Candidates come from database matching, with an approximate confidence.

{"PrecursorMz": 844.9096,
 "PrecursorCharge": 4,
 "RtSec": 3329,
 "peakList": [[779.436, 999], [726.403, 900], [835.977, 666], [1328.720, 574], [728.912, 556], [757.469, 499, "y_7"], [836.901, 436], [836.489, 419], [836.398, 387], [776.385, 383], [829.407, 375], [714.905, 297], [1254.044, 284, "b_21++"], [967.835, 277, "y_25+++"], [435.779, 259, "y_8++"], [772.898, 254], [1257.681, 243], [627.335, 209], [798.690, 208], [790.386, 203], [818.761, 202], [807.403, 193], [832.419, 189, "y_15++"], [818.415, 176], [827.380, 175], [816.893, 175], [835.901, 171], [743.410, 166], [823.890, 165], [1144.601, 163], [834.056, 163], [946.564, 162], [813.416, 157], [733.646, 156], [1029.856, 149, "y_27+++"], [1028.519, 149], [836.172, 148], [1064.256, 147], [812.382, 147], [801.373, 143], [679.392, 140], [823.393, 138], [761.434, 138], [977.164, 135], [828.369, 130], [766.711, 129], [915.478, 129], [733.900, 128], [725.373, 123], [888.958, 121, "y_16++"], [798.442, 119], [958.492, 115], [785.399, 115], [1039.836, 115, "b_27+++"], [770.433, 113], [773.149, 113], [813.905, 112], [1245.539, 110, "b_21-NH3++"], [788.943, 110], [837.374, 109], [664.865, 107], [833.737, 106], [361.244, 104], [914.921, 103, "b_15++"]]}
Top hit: C[Carbamidomethyl]EGEPIKREDEEKLDEVGYDDIGGVRKQL (prob. 90%)
Formula: C142H230N40O53S | Precursor mass error: -4.7 ppm | Share of listed intensity explained: 14% | Cleavages seen: 8 of 28 | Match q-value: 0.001 | Protein match: Uncharacterized protein (CHLRE_06g269950v5, A8HW56) | Neutral mass: 3375.609 Da

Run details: Sample source (organism): Chlamydomonas reinhardtii. Sample conditions: run type: fraction series; strain: UTEX 90; material: whole-cell native extract; treatment: DSSO crosslinking (0.5 mM, 1 hour); extract: size exclusion chromatography fraction of native extract; fraction: SEC fraction 15. The peptides come from proteins digested with chymotrypsin. These are CID spectra acquired on Orbitrap Fusion Lumos.